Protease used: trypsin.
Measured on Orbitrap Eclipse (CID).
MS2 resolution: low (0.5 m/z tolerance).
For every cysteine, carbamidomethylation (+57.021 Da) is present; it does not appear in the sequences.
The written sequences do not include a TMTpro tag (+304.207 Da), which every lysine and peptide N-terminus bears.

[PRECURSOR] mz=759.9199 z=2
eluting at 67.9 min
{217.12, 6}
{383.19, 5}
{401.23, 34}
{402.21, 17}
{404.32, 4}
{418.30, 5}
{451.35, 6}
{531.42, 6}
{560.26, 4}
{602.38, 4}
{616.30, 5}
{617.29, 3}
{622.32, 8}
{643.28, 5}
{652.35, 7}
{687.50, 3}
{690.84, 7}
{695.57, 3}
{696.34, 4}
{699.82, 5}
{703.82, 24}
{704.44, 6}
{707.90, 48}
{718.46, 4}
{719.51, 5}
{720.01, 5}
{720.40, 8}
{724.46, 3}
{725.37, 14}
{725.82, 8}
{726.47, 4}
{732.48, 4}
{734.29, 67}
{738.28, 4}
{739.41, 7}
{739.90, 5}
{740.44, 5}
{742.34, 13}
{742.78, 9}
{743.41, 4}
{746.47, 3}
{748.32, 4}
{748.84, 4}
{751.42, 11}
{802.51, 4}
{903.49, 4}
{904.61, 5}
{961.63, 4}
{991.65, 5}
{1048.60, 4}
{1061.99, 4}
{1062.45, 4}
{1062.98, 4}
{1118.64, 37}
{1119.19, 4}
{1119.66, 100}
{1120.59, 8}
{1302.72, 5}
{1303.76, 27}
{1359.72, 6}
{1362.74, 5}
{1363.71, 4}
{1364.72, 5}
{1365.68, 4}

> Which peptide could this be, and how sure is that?
VIGEVTSGAPSPT, very strong

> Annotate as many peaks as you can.
y2	217.12
y4-H2O	383.19
y4	401.23
b1	404.32
y7	616.30
b5	802.51
b6	903.49
b9	1118.64
b11	1302.72